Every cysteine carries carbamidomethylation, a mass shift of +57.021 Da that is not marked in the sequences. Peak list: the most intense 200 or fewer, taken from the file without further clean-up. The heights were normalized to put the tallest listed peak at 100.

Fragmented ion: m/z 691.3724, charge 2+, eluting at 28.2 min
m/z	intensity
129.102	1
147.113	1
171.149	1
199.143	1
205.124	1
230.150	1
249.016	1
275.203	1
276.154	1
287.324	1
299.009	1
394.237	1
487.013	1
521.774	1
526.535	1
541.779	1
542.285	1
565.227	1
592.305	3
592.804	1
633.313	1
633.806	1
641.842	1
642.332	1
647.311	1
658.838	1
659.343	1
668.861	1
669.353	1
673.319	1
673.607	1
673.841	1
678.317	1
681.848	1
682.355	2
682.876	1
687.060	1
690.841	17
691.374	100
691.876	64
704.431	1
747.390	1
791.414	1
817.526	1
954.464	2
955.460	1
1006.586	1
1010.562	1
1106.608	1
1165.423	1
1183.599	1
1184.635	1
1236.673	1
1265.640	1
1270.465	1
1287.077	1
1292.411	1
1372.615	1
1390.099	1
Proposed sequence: VVTKYILCEEK (99%)
Precursor error: -1.5 ppm
Matched intensity: 87%
Bond coverage: 8 of 10
Fragment assignments:
m/z 691.374: precursor++
m/z 691.876: precursor++ isotope
m/z 592.305: y9++
m/z 682.355: precursor-H2O++
m/z 954.464: y7
m/z 592.804: y9++ isotope
m/z 1183.599: y9
m/z 171.149: a2
m/z 129.102: y1-H2O
m/z 955.460: y7 isotope
m/z 230.150: int. TK
m/z 199.143: b2
m/z 276.154: y2
m/z 678.317: y5
m/z 704.431: b6
m/z 641.842: y10++
m/z 817.526: b7
m/z 147.113: y1
m/z 1106.608: b9
m/z 1265.640: y10-NH3
m/z 541.779: y8++
m/z 565.227: y4
m/z 542.285: y8++ isotope
m/z 633.313: y10-NH3++

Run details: Recorded for this sample: run type: standard. Fragmentation: HCD. Material: synthetic peptides.